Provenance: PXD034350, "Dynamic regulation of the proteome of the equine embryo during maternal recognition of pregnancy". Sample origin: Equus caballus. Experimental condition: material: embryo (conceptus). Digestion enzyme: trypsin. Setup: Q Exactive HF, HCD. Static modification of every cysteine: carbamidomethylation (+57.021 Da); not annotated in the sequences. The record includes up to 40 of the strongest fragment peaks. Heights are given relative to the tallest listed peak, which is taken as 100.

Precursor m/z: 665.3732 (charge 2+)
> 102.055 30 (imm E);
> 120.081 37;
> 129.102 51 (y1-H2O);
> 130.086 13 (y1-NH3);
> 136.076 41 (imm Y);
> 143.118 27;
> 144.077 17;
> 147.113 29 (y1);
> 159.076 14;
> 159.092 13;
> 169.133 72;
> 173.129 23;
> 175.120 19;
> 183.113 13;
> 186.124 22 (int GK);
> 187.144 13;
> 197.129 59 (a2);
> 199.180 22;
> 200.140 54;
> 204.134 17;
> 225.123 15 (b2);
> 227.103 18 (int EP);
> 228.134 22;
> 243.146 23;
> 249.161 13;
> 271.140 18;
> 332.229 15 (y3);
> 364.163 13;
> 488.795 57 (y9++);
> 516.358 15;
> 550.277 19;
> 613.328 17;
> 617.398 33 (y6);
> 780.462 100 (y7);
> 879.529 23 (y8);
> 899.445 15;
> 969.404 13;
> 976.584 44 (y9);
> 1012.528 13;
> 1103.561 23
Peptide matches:
* [Gln->pyro-Glu]-QLEPVYTALGKK | near certain
Mods: cyclisation to pyroglutamate on the N-terminus
Monoisotopic mass: 1328.7340 Da
Precursor error: -1.6 ppm
Explained intensity: 50%
Cleavages seen: 7 of 11
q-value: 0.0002
Protein match: Protein disulfide-isomerase (PDIA4, F6WGL8)
Protein positions: 1163-1174
Observed mass: 1328.732 Da
Order not shown by the fragments: Q1-L2, T7-L9, G10-K11